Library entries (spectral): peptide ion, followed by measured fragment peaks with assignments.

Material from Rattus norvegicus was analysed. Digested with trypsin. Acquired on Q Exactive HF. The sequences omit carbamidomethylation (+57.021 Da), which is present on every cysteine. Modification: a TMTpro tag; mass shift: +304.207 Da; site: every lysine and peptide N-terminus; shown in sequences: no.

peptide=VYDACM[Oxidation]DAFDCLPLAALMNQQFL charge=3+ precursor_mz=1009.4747
120.081: 63.3 (immonium F)
138.055: 28.1
168.065: 10.7
183.149: 18.3 (internal-LP-CO)
184.074: 7.5
186.076: 8.9
204.087: 26.2
211.144: 15.8 (internal-LP)
230.170: 8.9
233.181: 7.2
245.077: 7.4
263.070: 28.4 (internal-M[Oxidation]D)
272.125: 7.2
274.092: 7.7
279.170: 11.6 (y2)
282.182: 20.3 (internal-PLA)
305.215: 7.8 (intact tag)
323.224: 13.1
348.257: 30.5
353.219: 26.7 (internal-PLAA)
371.168: 7.5 (internal-NQQ)
376.289: 7.4 (a1)
401.167: 27.2
404.283: 35.5 (b1)
411.719: 10.5
423.101: 24.9 (internal-CM[Oxidation]D)
451.320: 45.9
466.303: 20.5 (internal-PLAAL)
494.138: 9.1 (internal-DACM[Oxidation])
508.342: 20.3
514.251: 28.7
564.404: 9.7
567.347: 20.7 (b2)
591.776: 7.5
597.343: 10.7 (internal-PLAALM)
621.425: 9.8
627.335: 17.4
682.373: 57.4 (b3)
698.372: 16.1
708.458: 15.0
753.411: 92.2 (b4)
764.430: 8.4
769.405: 10.8
779.494: 12.0
822.432: 21.8
839.443: 12.9
913.440: 76.8 (b5)
920.521: 21.1
952.588: 7.9
969.466: 22.7
1060.473: 11.7 (b6)
1103.674: 7.6
1111.504: 25.3 (b7-CH4SO)
1157.490: 13.6 (b7-H2O)
1175.503: 100.0 (b7)
1245.664: 8.9 (y11)
1246.541: 84.2 (b8)
1256.745: 49.6
1275.682: 14.2
1308.643: 20.8
1393.610: 9.2 (b9)
1508.640: 12.4 (b10)
1781.744: 7.9 (b12)
2018.100: 25.9
Est. probability: 0.99

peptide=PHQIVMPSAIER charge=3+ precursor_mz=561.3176
110.071: 26.1 (immonium H)
120.081: 3.1
136.076: 2.5
167.082: 2.1 (internal-PS-H2O)
175.119: 15.2 (y1)
185.092: 1.7 (internal-PS)
196.144: 2.1
197.128: 2.2
214.155: 3.5 (internal-QI-CO)
230.170: 2.7
233.180: 1.7
238.119: 2.6 (internal-PSA-H2O)
242.150: 1.8 (internal-QI)
256.129: 4.6 (internal-PSA)
287.135: 1.8 (y2-NH3)
305.215: 13.4 (intact tag)
323.225: 6.4
333.695: 5.2
341.219: 3.9 (internal-QIV)
369.213: 2.8 (internal-PSAI)
388.289: 2.4
417.762: 1.8
431.759: 1.9 (b5-NH3^2)
432.271: 1.9
433.273: 4.0
451.320: 7.9
452.249: 3.9
474.250: 6.2
475.320: 2.2
488.282: 2.9 (y4)
498.256: 1.8 (internal-PSAIE)
511.332: 23.0 (a2)
538.323: 2.6
539.326: 57.4 (b2)
556.353: 28.3
565.334: 3.4
575.315: 8.2 (y5)
603.378: 2.7
605.290: 2.2
614.384: 3.0
639.390: 16.4 (a3)
654.358: 2.5 (y6-H2O)
655.341: 6.1 (y6-NH3)
664.403: 2.5
667.385: 100.0 (b3)
672.368: 61.4 (y6)
735.448: 6.3
752.474: 13.3 (a4)
763.441: 1.8 (b4-NH3)
780.469: 27.3 (b4)
786.382: 2.0 (y7-NH3)
799.371: 2.7
803.408: 34.9 (y7)
851.542: 3.3 (a5)
879.536: 9.4 (b5)
887.511: 2.5
902.477: 45.2 (y8)
1011.450: 3.5
1015.561: 20.6 (y9)
1015.570: 4.0
1116.620: 5.4
1126.593: 3.0 (y10-NH3)
1143.620: 5.1 (y10)
1229.703: 3.4
Est. probability: 0.99